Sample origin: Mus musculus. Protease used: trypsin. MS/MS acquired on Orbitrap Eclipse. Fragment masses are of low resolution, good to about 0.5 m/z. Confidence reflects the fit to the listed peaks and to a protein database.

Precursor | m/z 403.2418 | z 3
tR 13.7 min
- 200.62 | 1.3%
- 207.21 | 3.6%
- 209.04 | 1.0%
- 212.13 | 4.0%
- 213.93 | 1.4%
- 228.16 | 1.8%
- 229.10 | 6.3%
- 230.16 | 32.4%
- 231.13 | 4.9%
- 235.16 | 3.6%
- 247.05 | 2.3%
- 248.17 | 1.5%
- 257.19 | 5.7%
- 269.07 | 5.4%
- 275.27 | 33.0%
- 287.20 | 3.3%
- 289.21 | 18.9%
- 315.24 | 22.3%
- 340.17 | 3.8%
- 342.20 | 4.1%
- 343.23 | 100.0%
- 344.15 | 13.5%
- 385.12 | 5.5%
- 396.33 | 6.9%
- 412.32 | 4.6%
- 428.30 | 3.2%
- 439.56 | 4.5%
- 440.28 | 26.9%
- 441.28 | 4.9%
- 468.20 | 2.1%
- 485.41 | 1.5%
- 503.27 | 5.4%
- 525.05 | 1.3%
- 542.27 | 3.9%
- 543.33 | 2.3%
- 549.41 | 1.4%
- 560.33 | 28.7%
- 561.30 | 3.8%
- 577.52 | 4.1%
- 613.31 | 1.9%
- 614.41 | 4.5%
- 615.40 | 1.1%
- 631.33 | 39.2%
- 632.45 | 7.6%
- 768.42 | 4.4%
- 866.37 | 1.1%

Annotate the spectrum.
m/z 503.27: y4
m/z 560.33: y5 +G
m/z 631.33: y6 +A
m/z 768.42: y7 +H
m/z 343.23: b1 +[+229.1629]-L
m/z 440.28: b2 +P
m/z 257.19: y2-NH3
m/z 542.27: y5-H2O
m/z 315.24: a1
m/z 412.32: a2
m/z 289.21: b3++ or y8+++
m/z 441.28: b2 iso1
m/z 561.30: y5 iso1
m/z 632.45: y6 iso1

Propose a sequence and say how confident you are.
[+229.1629]-LPHAGTQVR
Chance of being right: 99%

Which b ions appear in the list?
b1 and b2.

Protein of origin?
Integrin alpha-6 (Itga6, Q61739), residues 990 to 998 (shared; other genes: 1).

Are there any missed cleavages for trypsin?
No, none.